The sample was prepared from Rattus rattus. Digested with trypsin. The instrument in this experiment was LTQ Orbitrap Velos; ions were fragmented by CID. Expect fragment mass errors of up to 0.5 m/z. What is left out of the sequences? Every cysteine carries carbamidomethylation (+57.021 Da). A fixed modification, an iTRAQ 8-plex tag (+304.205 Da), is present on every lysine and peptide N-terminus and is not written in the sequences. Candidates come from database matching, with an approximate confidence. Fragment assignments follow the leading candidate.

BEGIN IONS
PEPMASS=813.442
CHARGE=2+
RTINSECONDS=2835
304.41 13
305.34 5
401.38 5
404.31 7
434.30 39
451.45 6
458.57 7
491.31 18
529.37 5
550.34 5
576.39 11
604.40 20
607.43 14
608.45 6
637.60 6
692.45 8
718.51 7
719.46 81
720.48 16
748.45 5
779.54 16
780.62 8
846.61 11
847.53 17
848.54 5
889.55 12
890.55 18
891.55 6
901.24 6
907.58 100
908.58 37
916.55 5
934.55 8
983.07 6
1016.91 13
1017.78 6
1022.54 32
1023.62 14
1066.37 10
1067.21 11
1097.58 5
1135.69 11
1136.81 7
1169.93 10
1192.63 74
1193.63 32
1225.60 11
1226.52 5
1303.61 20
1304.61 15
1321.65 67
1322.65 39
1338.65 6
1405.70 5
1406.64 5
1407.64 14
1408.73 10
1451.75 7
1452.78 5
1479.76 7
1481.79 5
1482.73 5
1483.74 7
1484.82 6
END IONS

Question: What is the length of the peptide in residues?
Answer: Length: 11 residues.

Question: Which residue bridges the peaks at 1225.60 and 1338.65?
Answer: Difference 113.05, in line with leucine or isoleucine (L/I) (residue mass 113.08).

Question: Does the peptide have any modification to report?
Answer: No, none.

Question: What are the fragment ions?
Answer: 907.58 is y_7 | 719.46 is b_4 | 1192.63 is y_10 | 1321.65 is b_9-NH3 | 1322.65 is b_9-NH3 iso1 | 434.30 is b_1 | 908.58 is y_7 iso1 | 1022.54 is y_8 | 1193.63 is y_10 iso1 | 604.40 is b_3 | 491.31 is b_2 | 890.55 is y_7-NH3 | 847.53 is b_5 | 720.48 is b_4 iso1 | 779.54 is y_6 | 1023.62 is y_8 iso1 | 889.55 is y_7-H2O | 1225.60 is b_8 | 1135.69 is y_9 | 576.39 is a_3 | 692.45 is y_5 | 934.55 is b_6 | 780.62 is y_6 iso1 | 1451.75 is b_10 | 1136.81 is y_9 iso1 | 1338.65 is b_9 | 891.55 is y_7-NH3 iso1 | 916.55 is b_6-H2O | 1226.52 is b_8 iso1 | 529.37 is y_4 | 401.38 is y_3 | 1452.78 is b_10 iso1 | 1097.58 is b_7 | 848.54 is b_5 iso1

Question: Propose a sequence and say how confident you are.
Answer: EGIDQSYQLLR
Chance of being right: 99%
Other candidates: nothing close

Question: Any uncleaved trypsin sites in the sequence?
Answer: No missed cleavages.